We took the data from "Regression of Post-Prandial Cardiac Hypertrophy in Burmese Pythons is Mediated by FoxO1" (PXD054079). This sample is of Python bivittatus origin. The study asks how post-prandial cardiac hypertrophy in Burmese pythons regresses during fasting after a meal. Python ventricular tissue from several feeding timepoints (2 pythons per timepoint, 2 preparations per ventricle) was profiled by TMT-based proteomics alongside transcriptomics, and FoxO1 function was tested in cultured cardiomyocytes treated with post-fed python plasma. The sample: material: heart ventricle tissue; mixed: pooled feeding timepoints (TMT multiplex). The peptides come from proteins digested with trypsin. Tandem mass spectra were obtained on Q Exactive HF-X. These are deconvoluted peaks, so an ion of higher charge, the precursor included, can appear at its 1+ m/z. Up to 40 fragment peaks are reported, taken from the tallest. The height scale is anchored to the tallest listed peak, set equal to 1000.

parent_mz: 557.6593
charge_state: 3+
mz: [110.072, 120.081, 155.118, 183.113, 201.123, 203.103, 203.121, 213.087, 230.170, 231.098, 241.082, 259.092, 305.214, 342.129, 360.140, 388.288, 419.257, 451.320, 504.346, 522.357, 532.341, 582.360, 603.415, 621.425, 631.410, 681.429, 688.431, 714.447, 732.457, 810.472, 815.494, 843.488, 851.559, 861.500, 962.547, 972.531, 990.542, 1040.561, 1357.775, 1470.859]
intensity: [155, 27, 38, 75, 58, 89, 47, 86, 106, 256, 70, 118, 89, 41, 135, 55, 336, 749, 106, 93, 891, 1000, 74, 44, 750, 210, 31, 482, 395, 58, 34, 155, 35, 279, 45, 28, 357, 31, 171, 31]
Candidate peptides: {"[TMTpro]-NLVTEEVMK[TMTpro]": "99%"}
Chemical formula: C61[13C]14H129N13[15N]4O22S
Matched intensity: 89%
From protein: Glucose-6-phosphate isomerase (GPI, A0A9F2WK37)
Position in protein: 31-39
Taxon: Python bivittatus
Residues the ladder does not order: none
Ion assignments: 183.113 [VT-H2O internal] | 201.123 [VT internal] | 203.103 [TE-CO internal] | 213.087 [TE-H2O internal] | 231.098 [TE internal] | 241.082 [EE-H2O internal] | 259.092 [EE internal] | 305.214 [intact tag] | 342.129 [TEE-H2O internal] | 360.140 [TEE internal] | 419.257 [b1] | 451.320 [y1] | 504.346 [a2] | 532.341 [b2] | 582.360 [y2] | 603.415 [a3] | 631.410 [b3] | 681.429 [y3] | 714.447 [b4-H2O] | 732.457 [b4] | 810.472 [y4] | 843.488 [b5-H2O] | 861.500 [b5] | 962.547 [a6] | 972.531 [b6-H2O] | 990.542 [b6] | 1040.561 [y6]